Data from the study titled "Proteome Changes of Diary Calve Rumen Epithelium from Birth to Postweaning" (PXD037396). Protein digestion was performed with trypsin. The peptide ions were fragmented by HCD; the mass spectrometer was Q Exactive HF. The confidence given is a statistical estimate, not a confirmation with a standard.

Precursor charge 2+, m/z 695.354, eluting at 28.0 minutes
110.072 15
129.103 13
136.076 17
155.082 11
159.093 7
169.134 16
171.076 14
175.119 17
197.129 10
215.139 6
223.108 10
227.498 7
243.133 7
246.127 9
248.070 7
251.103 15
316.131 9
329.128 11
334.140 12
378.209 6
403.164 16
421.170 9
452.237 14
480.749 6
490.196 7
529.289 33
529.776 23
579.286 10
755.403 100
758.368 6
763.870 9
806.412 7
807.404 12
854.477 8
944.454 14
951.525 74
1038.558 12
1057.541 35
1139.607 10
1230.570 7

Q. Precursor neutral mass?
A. Subtract 1.00728 from the m/z and multiply the result by 2: 1388.693 Da.

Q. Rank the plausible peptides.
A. YSTSPVPEPLGSR, very strong

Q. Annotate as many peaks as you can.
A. 136.076 -> Imm-Y; 169.134 -> int(PV-CO); 175.119 -> y1; 197.129 -> int(PV); 223.108 -> a2; 251.103 -> b2; 334.140 -> b3-H2O; 378.209 -> y7^2; 421.170 -> b4-H2O; 755.403 -> y7; 854.477 -> y8; 951.525 -> y9; 1038.558 -> y10; 1139.607 -> y11

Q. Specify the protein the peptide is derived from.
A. Protein phosphatase 1 regulatory subunit 13 like (PPP1R13L, F6RNH4), residues 160 to 172.

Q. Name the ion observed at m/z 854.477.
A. m/z 854.477 is identified as y8, representing the last 8 residues (VPEPLGSR), charge 1+.

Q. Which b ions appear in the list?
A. b2.

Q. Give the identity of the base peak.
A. That peak, m/z 755.403, is y7: the last 7 residues (PEPLGSR), charge 1+.